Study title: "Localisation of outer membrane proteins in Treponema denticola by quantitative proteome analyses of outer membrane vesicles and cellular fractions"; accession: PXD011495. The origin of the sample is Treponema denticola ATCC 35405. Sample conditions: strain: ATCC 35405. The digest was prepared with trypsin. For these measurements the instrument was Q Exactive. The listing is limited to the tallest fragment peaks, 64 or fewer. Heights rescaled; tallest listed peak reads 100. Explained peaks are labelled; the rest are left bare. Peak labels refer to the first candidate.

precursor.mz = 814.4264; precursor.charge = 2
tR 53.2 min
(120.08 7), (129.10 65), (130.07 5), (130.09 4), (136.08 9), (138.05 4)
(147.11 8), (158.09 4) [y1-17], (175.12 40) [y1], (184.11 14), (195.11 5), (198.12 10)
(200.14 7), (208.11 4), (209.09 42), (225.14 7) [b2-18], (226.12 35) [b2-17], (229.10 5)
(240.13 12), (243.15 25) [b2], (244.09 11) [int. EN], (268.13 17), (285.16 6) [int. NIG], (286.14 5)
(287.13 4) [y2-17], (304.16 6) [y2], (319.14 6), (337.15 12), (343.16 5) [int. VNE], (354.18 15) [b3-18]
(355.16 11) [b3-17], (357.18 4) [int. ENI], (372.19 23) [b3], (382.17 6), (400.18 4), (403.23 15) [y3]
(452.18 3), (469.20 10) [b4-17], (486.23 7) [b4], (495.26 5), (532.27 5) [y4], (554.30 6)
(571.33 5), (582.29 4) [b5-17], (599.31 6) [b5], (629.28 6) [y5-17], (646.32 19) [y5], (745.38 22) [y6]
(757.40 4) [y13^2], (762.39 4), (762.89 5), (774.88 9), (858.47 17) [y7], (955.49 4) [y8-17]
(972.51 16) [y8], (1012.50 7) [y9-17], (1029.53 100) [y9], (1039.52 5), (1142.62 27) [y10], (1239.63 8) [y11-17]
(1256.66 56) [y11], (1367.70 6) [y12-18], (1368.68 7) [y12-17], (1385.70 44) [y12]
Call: NKENIGNLVNEVER
Confidence: 99%
Calculated mass: 1626.8325 Da; Error: +3.5 ppm; Cleavages seen: 13 of 13; Neutral mass: 1626.838 Da